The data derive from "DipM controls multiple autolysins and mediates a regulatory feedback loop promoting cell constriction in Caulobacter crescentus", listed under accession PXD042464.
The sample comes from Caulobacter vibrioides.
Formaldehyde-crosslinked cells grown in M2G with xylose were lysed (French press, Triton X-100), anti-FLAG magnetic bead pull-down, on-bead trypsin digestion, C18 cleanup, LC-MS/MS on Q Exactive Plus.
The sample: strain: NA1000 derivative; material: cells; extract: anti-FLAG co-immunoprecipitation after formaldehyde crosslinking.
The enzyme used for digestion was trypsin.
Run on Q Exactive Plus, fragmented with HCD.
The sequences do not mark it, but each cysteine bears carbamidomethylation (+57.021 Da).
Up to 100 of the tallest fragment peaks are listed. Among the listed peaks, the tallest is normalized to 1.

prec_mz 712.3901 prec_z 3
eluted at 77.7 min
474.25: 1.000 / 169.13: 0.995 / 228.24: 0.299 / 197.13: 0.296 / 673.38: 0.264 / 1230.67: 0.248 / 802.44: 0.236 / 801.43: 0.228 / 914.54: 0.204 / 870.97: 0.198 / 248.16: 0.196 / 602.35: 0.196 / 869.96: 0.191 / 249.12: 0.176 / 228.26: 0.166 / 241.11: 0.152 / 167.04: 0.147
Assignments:
* 248.16 = y2
* 474.25 = y4
* 602.35 = y5
* 673.38 = y6
* 801.43 = y7
* 914.54 = y8
* 1230.67 = y11
* 869.96 = y15^2+
* 870.97 = b16-H2O^2+
* 169.13 = internal-PV-CO
* 197.13 = internal-PV
* 249.12 = internal-FT
* 802.44 = y7 M+1
Best hit: LSPVFTFLNMALQAKPETK
Est. probability: 90%
Mods: none
Calculated monoisotopic mass: 2134.1496 Da
Precursor mass error: -0.6 ppm
Explained intensity: 85%
Cleavages seen: 8 of 18
Protein: Esterase lipase family protein FzeB (fzeB, A0A0H3CDE1)
Position in protein: 119-137
Precursor neutral mass: 2134.148 Da